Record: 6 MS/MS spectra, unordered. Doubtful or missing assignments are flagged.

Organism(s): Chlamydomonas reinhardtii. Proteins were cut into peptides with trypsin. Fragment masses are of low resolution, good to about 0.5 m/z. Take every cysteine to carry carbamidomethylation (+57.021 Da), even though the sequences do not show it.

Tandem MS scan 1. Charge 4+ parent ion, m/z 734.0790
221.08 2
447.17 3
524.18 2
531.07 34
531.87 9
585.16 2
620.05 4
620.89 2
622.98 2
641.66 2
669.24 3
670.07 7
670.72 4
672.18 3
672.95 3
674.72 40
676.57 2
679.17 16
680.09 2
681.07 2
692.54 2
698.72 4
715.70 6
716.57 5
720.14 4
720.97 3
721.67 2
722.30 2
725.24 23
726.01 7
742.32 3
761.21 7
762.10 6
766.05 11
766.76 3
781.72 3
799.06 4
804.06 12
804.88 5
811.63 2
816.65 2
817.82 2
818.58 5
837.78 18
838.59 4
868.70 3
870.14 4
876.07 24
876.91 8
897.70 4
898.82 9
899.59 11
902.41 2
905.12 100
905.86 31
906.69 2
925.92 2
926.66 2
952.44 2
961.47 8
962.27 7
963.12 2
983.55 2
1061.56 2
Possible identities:
1. GYSDTNAMQVIMHEAMHNYGLEHAGR picked at isotope +1, 0.80
Ion assignments:
| m/z | ion |
|---|---|
| 905.12 | y(24)³⁺ |
| 876.07 | y(23)³⁺ |
| 725.24 | b(13)²⁺ |
| 837.78 | y(22)³⁺ |
| 804.06 | y(21)³⁺ |
| 766.05 | y(20)³⁺ |
| 898.82 | y(24)-H2O³⁺ |
| 811.63 | y(14)²⁺ |

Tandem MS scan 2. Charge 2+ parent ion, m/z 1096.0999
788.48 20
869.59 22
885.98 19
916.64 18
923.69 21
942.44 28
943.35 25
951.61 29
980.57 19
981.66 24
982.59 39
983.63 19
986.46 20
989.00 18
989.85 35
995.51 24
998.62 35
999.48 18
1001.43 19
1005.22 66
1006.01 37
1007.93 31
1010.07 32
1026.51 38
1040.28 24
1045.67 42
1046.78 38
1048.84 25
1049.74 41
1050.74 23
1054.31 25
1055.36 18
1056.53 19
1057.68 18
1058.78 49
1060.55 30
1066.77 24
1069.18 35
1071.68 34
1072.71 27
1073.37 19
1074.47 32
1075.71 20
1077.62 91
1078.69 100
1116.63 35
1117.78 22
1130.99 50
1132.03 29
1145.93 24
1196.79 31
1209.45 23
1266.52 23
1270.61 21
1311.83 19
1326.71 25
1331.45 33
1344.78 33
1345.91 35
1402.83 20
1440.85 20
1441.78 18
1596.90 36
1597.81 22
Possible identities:
1. LLTIEYIDLAEQSLQALEK picked at isotope +1, 0.80
Ion assignments:
| m/z | ion |
|---|---|
| 1045.67 | y(9) |
| 982.59 | y(17)²⁺ |
| 1116.63 | y(10) |
| 1344.78 | y(12) |
| 1074.47 | b(9) |
| 1326.71 | y(12)-H2O |
| 1117.78 | y(10) isotope |
| 788.48 | y(7) |
| 1440.85 | y(13)-NH3 |
| 1402.83 | b(12) |
| 1056.53 | b(9)-H2O |
| 916.64 | y(8) |
| 1441.78 | y(13)-NH3 isotope |

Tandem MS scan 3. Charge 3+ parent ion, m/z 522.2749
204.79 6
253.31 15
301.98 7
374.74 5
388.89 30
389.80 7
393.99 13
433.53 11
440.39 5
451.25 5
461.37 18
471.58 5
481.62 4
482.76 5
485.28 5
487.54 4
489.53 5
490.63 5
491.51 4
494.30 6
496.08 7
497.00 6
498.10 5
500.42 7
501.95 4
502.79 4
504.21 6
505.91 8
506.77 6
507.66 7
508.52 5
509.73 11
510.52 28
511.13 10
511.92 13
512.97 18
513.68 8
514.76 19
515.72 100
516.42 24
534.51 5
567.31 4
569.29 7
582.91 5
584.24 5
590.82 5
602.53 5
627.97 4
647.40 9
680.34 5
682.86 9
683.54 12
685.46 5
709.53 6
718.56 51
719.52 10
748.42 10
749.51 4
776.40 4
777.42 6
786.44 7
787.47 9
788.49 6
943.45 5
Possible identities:
1. KAAELATMTDEQKK picked at isotope +1, 0.99
Ion assignments:
| m/z | ion |
|---|---|
| 718.56 | y(13)²⁺ |
| 388.89 | y(10)³⁺ |
| 253.31 | b(3)-H2O |
| 748.42 | y(6) |
| 682.86 | y(12)²⁺ |
| 647.40 | y(5) |
| 685.46 | b(7) |
| 582.91 | y(10)²⁺ |
| 584.24 | b(6) |
| 440.39 | y(7)²⁺ |
| 567.31 | b(6)-NH3 |
| 749.51 | y(6) isotope |

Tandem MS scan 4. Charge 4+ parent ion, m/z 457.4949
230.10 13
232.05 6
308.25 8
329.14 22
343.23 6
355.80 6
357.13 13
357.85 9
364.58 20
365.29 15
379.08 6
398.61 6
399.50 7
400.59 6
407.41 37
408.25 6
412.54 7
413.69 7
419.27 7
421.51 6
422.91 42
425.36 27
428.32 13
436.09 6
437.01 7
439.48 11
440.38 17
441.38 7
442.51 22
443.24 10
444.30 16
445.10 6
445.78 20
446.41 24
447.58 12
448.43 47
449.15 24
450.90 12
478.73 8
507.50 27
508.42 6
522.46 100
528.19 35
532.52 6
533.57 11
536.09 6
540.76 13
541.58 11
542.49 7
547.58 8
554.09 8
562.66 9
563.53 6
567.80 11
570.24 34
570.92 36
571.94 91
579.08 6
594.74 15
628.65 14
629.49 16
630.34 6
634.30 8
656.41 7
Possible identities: unassigned

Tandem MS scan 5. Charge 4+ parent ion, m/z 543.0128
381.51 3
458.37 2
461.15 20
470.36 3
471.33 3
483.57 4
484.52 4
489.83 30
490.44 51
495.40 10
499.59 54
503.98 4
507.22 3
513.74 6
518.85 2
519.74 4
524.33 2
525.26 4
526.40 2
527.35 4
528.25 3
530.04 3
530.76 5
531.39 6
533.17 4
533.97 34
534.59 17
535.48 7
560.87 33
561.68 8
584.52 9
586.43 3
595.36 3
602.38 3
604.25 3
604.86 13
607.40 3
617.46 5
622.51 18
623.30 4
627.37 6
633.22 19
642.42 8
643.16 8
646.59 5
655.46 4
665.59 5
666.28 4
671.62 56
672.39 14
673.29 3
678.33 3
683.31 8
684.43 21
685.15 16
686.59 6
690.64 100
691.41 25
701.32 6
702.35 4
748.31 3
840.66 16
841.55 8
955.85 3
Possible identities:
1. VGSNMPDSHTCEHFVPIIK picked at isotope +1, 0.99
Ion assignments:
| m/z | ion |
|---|---|
| 690.64 | y(18)³⁺ or y(11)²⁺ |
| 671.62 | y(17)³⁺ |
| 533.97 | b(14)³⁺ |
| 560.87 | y(14)³⁺ |
| 461.15 | y(11)³⁺ or a(5) |
| 622.51 | y(10)²⁺ |
| 840.66 | y(14)²⁺ |
| 642.42 | y(16)³⁺ |
| 683.31 | b(7)-H2O |
| 701.32 | b(7) |
| 702.35 | b(7) isotope |
| 470.36 | y(4) |

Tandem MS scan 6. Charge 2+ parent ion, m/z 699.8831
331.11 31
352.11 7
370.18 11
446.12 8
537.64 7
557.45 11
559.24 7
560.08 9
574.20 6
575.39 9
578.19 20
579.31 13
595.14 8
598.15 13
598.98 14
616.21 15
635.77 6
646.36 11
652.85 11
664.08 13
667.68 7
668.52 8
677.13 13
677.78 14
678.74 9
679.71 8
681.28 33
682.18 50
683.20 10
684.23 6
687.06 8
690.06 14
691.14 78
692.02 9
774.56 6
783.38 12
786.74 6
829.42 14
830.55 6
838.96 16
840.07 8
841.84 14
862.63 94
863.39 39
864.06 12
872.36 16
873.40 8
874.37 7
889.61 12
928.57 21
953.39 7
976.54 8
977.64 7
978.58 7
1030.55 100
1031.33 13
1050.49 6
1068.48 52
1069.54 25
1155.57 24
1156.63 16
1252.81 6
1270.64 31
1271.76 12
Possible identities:
1. KN[Deamidated]GAVVNVGIDPSK, 0.95
Ion assignments:
| m/z | ion |
|---|---|
| 691.14 | p-H2O²⁺ |
| 1068.48 | b(11) |
| 1270.64 | y(13) |
| 331.11 | y(3) |
| 1069.54 | b(11) isotope |
| 1155.57 | y(12) |
| 928.57 | y(9) |
| 578.19 | y(12)²⁺ |
| 1156.63 | y(12) isotope |
| 616.21 | y(6) |
| 829.42 | y(8) |
| 1271.76 | y(13) isotope |
| 783.38 | b(8) |
| 446.12 | y(4) |
| 953.39 | b(10) |
| 559.24 | y(5) |
| 830.55 | y(8) isotope |
| 1050.49 | b(11)-H2O |
| 635.77 | y(13)²⁺ |